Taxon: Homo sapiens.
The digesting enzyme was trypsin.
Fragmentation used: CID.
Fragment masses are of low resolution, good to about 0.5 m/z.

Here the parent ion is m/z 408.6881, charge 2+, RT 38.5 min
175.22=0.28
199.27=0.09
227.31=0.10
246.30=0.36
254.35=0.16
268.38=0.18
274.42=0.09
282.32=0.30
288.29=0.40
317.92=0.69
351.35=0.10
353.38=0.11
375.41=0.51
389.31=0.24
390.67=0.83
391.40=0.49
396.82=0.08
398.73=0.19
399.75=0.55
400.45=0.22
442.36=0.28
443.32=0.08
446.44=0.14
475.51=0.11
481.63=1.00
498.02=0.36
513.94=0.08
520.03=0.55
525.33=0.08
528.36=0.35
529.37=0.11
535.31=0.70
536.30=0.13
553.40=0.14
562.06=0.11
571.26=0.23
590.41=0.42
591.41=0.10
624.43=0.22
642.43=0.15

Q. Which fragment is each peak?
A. 175.22 is y1 +R, 246.30 is y2 +A, 375.41 is y3 +E, 535.31 is y4 +C[+57.0215], 268.38 is y4^2, 317.92 is y5^2 +V, 353.38 is y6^2 +A, 282.32 is b3 +[-17.0265]-QAV, 442.36 is b4 +C[+57.0215], 571.26 is b5 +E, 642.43 is b6 +A, 553.40 is b5-H2O, 624.43 is b6-H2O, 254.35 is a3, 399.75 is precursor-H2O^2, 443.32 is b4 isotope, 536.30 is y4 isotope

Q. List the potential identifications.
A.
- [-17.0265]-QAVC[+57.0215]EAR, very high

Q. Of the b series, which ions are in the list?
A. b3, b4, b5 and b6.

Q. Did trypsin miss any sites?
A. It has none.